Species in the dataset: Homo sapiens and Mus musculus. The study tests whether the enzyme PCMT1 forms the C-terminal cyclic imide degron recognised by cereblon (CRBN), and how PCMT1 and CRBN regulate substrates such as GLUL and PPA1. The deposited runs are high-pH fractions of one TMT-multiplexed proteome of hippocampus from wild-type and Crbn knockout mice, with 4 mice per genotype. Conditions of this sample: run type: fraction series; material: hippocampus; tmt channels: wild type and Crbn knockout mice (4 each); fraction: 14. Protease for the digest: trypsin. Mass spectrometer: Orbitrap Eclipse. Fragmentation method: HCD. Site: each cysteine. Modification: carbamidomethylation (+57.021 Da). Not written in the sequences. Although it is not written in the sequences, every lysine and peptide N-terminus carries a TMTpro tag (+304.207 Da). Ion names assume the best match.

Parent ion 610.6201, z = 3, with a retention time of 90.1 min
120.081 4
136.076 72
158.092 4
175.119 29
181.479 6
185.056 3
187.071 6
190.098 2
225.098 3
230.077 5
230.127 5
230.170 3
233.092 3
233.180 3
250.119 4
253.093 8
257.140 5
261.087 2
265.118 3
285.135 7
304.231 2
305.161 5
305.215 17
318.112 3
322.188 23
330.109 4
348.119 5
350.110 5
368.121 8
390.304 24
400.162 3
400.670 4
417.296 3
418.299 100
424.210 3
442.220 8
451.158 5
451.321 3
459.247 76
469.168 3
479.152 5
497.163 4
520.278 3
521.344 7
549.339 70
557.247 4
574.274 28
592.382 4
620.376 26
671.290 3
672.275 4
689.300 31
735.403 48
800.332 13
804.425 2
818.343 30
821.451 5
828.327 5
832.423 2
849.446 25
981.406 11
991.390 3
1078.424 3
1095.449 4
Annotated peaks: 175.119 [y1] | 322.188 [y2] | 459.247 [y3] | 230.127 [y3^2] | 574.274 [y4] | 689.300 [y5] | 818.343 [y6] | 981.406 [y7] | 1095.449 [y8] | 418.299 [b1] | 549.339 [b2] | 620.376 [b3] | 735.403 [b4] | 849.446 [b5] | 158.092 [y1-17] | 305.161 [y2-17] | 442.220 [y3-17] | 557.247 [y4-17] | 671.290 [y5-18] | 672.275 [y5-17] | 800.332 [y6-18] | 400.670 [y6-18^2] | 1078.424 [y8-17] | 832.423 [b5-17] | 390.304 [a1] | 521.344 [a2] | 592.382 [a3] | 821.451 [a5] | 187.071 [int AD] | 225.098 [int DH-28] | 230.077 [int DN] | 253.093 [int DH] | 257.140 [int HF-28] | 285.135 [int HF] | 318.112 [int MAD] | 368.121 [int DDH] | 400.162 [int DHF] | 497.163 [int EDDH] | 120.081 [imm F] | 136.076 [imm Y] | 305.215 [tag ion]
Shortlist:
1. LMADNYEDDHFR (prob. 99%)
Modifications: only the fixed ones; Calculated mass: 1828.8375 Da; Matched intensity: 90%; Backbone bonds with an ion: 11 of 11; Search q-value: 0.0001; From protein: ELKS/Rab6-interacting/CAST family member 1 (Erc1, Q99MI1); Location: 986-997; Taxon: Mus musculus; Observed mass: 1828.838 Da; Residues the ladder does not order: none